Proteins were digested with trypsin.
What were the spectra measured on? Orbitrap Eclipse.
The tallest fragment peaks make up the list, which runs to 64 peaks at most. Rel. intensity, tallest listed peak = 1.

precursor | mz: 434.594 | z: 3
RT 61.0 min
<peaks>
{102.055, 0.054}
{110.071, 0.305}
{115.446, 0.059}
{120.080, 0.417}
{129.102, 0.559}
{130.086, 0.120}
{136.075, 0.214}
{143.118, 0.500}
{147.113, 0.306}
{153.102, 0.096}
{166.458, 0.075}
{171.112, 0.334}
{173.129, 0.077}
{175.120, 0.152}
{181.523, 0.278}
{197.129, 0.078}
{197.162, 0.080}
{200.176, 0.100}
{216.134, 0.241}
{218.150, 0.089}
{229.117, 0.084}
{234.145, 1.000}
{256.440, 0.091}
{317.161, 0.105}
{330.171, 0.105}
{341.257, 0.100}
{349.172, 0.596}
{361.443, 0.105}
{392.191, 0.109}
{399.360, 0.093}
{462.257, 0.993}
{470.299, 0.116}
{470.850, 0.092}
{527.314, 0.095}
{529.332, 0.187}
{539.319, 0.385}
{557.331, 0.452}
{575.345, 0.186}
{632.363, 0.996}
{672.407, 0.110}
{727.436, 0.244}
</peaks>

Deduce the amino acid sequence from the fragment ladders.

With a charge of 3+, the precursor at m/z 434.594 amounts to 1300.760 Da as a neutral molecule.

In the y series, reading runs from the C-terminus and begins at water plus a proton (19.018):
y1 147.113: +128.095 = K
y2 234.145: +87.032 = S
y3 349.172: +115.027 = D
y4 462.257: +113.085 = L/I
y5 575.345: +113.088 = L/I
y6 632.363: +57.018 = G
Last y ion to MH+: 669.40 = a gap of unknown composition

b series, N-terminal end first, starting from the mass of a proton (1.007):
b(n) 341.257: +340.250 = a gap of unknown composition
b(n) 470.299: +129.042 = E
b(n) 557.331: +87.032 = S
b(n) 727.436: +170.105 = possibly A + V, or G + L/I

The complement of y 632.363 lies 113.08 from b 557.331: L/I

Putting the steps together: {340.250}ESLGLLDSK. This is not a full sequence. L = Leu or Ile.

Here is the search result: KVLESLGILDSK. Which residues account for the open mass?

340.250 = KVL (calculated 340.247)
Total: 1300.760 Da calculated, 1300.760 Da from the precursor.

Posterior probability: 0.99
Interpreted peaks:
147.11  y1 +K
234.15  y2 +S
349.17  y3 +D
462.26  y4 +L
575.35  y5 +I
632.36  y6 +G
341.26  b3 +KVL
470.30  b4 +E
557.33  b5 +S
727.44  b7 +LG
129.10  y1-H2O
130.09  y1-NH3
216.13  y2-H2O
539.32  b5-H2O
200.18  a2
529.33  a5
143.12  int LG-CO
171.11  int LG
229.12  int LD
102.06  Imm-E